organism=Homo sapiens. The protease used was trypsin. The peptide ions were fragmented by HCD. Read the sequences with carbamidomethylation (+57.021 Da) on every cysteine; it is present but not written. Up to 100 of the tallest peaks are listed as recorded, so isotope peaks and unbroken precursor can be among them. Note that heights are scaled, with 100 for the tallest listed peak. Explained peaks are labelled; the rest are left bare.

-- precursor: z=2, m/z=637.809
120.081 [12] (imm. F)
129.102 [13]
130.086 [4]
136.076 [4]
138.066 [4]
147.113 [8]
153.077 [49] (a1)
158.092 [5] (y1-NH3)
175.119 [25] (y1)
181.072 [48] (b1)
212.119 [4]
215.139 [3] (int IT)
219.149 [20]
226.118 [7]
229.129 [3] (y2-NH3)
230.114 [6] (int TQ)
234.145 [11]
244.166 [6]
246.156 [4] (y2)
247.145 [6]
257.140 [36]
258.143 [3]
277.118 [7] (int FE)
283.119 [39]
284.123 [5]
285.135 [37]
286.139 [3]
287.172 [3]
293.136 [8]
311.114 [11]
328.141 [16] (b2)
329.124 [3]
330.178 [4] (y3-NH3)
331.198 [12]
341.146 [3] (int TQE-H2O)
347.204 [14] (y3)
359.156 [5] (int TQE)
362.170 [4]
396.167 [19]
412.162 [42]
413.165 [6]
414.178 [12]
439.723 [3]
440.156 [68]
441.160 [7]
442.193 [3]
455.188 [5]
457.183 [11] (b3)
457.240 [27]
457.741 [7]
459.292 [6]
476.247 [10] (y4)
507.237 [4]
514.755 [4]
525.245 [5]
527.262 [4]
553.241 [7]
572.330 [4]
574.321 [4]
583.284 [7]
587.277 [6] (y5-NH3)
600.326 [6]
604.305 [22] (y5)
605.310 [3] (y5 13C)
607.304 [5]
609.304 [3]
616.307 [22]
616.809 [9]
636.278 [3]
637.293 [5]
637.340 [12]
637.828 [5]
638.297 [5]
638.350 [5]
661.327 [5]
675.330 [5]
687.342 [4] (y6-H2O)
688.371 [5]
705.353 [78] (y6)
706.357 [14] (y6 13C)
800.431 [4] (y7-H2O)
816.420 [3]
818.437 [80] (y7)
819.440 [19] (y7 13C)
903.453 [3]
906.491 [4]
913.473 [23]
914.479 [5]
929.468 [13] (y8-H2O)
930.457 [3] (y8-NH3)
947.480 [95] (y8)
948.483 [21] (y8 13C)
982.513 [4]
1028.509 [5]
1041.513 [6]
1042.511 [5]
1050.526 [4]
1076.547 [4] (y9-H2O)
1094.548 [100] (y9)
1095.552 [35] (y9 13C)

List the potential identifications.
(carb)-HFEITQETAR (confidence 99%)

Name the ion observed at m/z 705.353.
The ion y6 gives the peak at m/z 705.353; it corresponds to the last 6 residues (TQETAR), charge 1+.

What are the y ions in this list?
y1, y2, y3, y4, y5, y6, y7, y8 and y9.

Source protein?
GEM-interacting protein (GMIP, Q9P107), residues 933 to 942.